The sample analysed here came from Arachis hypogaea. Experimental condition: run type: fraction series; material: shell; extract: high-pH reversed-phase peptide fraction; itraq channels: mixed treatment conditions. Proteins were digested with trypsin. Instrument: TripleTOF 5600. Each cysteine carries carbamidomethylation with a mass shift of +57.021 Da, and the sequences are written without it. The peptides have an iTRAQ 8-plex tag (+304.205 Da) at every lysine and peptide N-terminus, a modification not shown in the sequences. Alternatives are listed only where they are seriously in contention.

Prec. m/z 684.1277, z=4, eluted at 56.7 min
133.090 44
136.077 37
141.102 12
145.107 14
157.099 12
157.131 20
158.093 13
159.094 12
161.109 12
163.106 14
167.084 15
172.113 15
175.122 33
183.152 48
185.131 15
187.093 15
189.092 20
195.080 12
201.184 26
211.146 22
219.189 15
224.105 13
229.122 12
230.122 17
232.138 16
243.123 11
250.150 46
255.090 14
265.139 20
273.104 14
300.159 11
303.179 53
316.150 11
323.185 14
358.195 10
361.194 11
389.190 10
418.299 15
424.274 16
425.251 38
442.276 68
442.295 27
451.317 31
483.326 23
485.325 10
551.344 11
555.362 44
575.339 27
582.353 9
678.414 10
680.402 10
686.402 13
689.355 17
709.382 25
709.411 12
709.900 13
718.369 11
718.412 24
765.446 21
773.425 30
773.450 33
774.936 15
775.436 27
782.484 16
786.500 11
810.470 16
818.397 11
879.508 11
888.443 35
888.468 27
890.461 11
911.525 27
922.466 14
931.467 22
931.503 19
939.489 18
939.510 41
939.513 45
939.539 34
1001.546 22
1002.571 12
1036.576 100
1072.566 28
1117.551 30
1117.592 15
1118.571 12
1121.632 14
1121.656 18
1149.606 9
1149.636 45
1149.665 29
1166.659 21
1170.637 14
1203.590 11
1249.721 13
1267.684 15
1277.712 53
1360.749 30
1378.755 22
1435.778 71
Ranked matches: {"RSVYEPLQTGLIAIDSMIPIGR": "99%"}
Calculated monoisotopic mass: 2732.5202 Da; Precursor mass error: -14.1 ppm; Backbone bonds with an ion: 17 of 21; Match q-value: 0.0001; Residues the ladder does not order: R1-Y4, P19-I20
Identified fragments:
b6: 1036.576
b10: 1435.778
y4: 442.276
b8: 1277.712
b5: 939.513
y5: 555.362
y4-NH3: 425.251
Y immonium: 136.077
y1: 175.122
b9-H2O: 1360.749
y7: 773.425
b7: 1149.665
y10: 1072.566
a5: 911.525
b7(2+): 575.339
y8: 888.468
b11(2+) M+1: 775.436
b10-H2O(2+): 709.382
b9: 1378.755
y9: 1001.546
a7: 1121.656
y2: 232.138
b4: 810.470
a4: 782.484
b11(2+): 774.936
y1-NH3: 158.093
y6: 686.402
a8: 1249.721
internal IDS: 316.150